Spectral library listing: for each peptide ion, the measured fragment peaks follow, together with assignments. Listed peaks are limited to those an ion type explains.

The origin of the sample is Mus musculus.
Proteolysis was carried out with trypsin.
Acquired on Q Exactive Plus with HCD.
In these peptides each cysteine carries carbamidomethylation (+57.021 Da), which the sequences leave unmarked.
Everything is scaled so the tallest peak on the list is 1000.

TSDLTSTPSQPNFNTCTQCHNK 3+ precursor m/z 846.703
1520.636 1000 = y12
304.113 901 = b3
916.892 657 = y15^2
286.103 454 = b3-18
760.819 425 = y12^2
295.139 376 = PSQ-18 internal
313.149 270 = PSQ internal
1162.469 230 = y9
908.382 226 = y15-17^2
1503.609 224 = y12-17
558.245 196 = y4
189.086 182 = b2
1048.427 167 = y8
816.839 164 = y13-17^2+i
1309.538 162 = y10
261.155 153 = y2
389.202 150 = a4
417.198 149 = b4
816.339 149 = y13-17^2
518.245 149 = b5
967.417 141 = y16^2
947.383 141 = y7
500.234 131 = b5-18
787.351 118 = y6
185.091 113 = PS internal
330.165 107 = DLT internal
1423.586 106 = y11
398.214 106 = y3
752.304 105 = y12-17^2
359.171 96 = PNF internal
399.185 89 = b4-18
How sure: 0.99

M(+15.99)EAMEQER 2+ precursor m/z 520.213
763.340 1000 = y6
692.304 775 = y5
175.119 575 = y1
561.260 442 = y4
277.085 381 = b2
249.090 359 = a2
432.219 357 = y3
348.123 311 = b3
84.045 310 = immonium E-18
102.056 303 = immonium E
213.087 288 = b2-64
488.212 196 = precursor-64^2
892.383 166 = y7
284.125 163 = b3-64
259.074 159 = b2-18
101.072 148 = immonium Q
How sure: 0.99

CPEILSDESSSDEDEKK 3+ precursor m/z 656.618
850.383 1000 = y7
937.405 981 = y8
147.112 958 = y1
387.134 813 = b3
1024.447 763 = y9
500.215 754 = b4
648.309 703 = y5
763.345 694 = y6
815.358 657 = b7
1153.490 552 = y10
275.207 486 = y2
1355.547 226 = y12
How sure: 0.99

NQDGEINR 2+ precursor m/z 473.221
588.312 1000 = y5
703.336 920 = y6
86.097 803 = immonium L/I
175.119 635 = y1
84.045 540 = immonium E-18
101.072 514 = immonium Q
87.056 509 = a1
402.246 478 = y3
88.040 417 = immonium D
102.056 316 = immonium E
289.162 308 = y2
226.083 293 = b2-17
407.198 204 = y7-18^2
243.109 201 = b2
How sure: 0.99